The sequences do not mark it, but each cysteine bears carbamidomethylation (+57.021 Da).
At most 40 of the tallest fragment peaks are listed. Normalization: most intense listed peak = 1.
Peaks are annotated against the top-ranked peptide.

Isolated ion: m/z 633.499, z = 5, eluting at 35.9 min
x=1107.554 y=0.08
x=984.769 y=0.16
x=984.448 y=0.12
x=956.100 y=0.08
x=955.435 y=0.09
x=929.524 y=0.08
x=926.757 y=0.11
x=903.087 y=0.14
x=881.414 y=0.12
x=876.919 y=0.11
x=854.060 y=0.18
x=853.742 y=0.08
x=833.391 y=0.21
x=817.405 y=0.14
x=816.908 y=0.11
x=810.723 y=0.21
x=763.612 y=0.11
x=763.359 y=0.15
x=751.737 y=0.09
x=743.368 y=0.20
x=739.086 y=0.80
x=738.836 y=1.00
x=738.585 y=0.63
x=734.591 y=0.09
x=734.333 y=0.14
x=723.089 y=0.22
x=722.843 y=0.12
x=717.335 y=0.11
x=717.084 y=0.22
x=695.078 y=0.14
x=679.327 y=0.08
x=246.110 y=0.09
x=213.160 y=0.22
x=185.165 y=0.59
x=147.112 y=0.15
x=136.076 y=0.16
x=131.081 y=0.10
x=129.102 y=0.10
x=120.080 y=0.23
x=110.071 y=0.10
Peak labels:
- 185.165: a2
- 120.080: imm F
- 213.160: b2
- 810.723: y20+++
- 743.368: y13++
- 136.076: imm Y
- 147.112: y1
- 734.333: b7
- 817.405: y14++ iso1
- 984.448: y25+++
- 816.908: y14++
- 876.919: y15-NH3++
- 110.071: imm H
- 129.102: y1-H2O
- 246.110: SSA internal
- 955.435: y24+++
- 853.742: y21+++
First choice: IVSSAM(ox)EPDREYHFGQAVRFVCNSGYK
Reliability: probable, 90%
Runners-up: none close
Source protein: Complement factor H (CFH, P08603)
Protein positions: 157-183
Measured neutral mass: 3162.459 Da
Residues whose order the peaks leave open: I1-V2, S4-M6, P8-H13, G15-Y26

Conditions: The material is from Homo sapiens. Protease used: trypsin. Peptides were fragmented with HCD.